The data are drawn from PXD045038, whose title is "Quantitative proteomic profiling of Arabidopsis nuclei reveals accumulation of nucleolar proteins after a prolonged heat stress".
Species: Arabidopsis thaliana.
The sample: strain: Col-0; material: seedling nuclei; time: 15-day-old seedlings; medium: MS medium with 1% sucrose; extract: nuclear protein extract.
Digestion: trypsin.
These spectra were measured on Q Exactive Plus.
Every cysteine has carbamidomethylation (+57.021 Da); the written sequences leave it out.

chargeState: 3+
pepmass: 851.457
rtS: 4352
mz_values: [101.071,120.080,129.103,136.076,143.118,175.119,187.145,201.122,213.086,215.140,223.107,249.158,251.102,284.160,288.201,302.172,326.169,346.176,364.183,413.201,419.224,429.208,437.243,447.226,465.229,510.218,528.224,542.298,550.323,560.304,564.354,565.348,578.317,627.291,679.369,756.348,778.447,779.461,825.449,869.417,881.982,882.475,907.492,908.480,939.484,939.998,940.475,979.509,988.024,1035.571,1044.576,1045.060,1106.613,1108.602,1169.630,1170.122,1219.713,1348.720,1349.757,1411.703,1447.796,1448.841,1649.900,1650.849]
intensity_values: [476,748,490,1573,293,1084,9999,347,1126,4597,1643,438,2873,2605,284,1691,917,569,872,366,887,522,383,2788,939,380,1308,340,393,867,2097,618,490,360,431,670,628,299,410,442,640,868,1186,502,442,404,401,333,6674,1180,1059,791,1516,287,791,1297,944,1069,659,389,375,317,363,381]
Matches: {"TLSYLPDLSDVELAKEVDYLLR": "near certain, 99%"}
Modifications: none
Share of listed intensity explained: 78%
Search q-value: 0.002
Precursor neutral mass: 2551.349 Da
Peptide ends: one end was not made by the enzyme
Labelled peaks:
- imm(Y), 136.076
- y1, 175.119
- a2, 187.145
- int LS, 201.122
- int PD, 213.086
- b2, 215.140
- int SY-CO, 223.107
- int SY, 251.102
- b3-H2O, 284.160
- y2, 288.201
- b3, 302.172
- int LPD, 326.169
- int PDLS, 413.201
- a4, 437.243
- b4-H2O, 447.226
- b4, 465.229
- a5, 550.323
- b5-H2O, 560.304
- y4, 564.354
- b5, 578.317
- y5, 679.369
- y6, 778.447
- y14²⁺, 825.449
- y15²⁺, 881.982
- y7, 907.492
- y16²⁺, 939.484
- y17-NH3²⁺, 979.509
- y17²⁺, 988.024
- y8, 1035.571
- y18²⁺, 1044.576
- y9, 1106.613
- y20²⁺, 1169.630
- y20²⁺ isotope, 1170.122
- y10, 1219.713
- y12, 1447.796
- y14, 1649.900